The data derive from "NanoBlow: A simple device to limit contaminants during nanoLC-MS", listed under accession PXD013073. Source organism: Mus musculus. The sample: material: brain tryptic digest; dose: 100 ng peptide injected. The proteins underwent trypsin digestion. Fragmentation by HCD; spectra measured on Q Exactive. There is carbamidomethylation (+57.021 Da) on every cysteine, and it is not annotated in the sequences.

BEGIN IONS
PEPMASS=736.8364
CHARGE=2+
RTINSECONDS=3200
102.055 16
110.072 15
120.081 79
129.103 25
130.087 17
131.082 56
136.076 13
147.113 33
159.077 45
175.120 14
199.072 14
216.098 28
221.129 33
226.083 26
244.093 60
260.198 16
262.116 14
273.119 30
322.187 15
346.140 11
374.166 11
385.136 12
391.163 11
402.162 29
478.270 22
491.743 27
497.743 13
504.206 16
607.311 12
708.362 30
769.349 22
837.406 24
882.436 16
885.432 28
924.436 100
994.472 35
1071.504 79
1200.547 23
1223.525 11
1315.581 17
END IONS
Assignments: immonium E (102.055); immonium F (120.081); y1-H2O (129.103); y1-NH3 (130.087); a2 (131.082); y1 (147.113); b2 (159.077); internal NE-CO (216.098); internal NE-H2O (226.083); internal NE (244.093); y2 (260.198); b3 (273.119); a4 (374.166); b4-NH3 (385.136); internal NEF (391.163); b4 (402.162); y4 (478.270); y5 (607.311); y6 (708.362); y7 (837.406); y8 (924.436); y9 (1071.504); y10 (1200.547)
Best hit: SANEFSETESMLK
Chance of being right: 99%
Modified residues: none; Precursor mass error: +5.5 ppm; Bond coverage: 10 of 12; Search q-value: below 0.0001; Protein match: Leukotriene A-4 hydrolase (Lta4h, P24527); Organism: Mus musculus; Neutral mass: 1471.658 Da; Order taken from the database: S1-A2, S10-M11